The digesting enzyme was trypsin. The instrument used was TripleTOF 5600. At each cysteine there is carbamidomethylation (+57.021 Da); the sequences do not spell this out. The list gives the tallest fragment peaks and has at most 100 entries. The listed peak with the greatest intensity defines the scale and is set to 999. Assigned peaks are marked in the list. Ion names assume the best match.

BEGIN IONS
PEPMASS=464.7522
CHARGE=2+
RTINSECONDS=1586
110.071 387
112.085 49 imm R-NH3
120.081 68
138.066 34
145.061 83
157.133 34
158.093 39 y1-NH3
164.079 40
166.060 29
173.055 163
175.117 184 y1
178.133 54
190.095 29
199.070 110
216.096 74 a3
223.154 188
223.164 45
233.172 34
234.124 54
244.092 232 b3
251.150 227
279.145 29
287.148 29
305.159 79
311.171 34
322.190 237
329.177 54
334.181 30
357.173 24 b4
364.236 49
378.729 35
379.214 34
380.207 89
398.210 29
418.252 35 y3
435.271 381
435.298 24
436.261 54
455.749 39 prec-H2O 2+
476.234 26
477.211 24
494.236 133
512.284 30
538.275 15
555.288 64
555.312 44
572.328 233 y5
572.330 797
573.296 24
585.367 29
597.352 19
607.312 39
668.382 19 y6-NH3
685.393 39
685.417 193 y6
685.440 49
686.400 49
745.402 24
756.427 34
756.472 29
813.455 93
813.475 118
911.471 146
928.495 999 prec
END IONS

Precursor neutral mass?
927.490 Da; that is (m/z − 1.00728) times 2.

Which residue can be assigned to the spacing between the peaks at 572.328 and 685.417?
Delta = 113.089; match: leucine or isoleucine (L/I) (residue mass 113.084).

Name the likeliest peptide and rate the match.
GGELPGSRR
Chance of being right: 90%

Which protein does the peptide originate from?
PHD finger protein 24 (Phf24, Q80TL4), residues 37 to 45.

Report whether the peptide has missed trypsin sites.
It contains 1, located after R8.

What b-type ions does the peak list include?
b3 and b4.

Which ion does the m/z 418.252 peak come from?
m/z 418.252 corresponds to y3, i.e. the last 3 residues (SRR), charge 1+.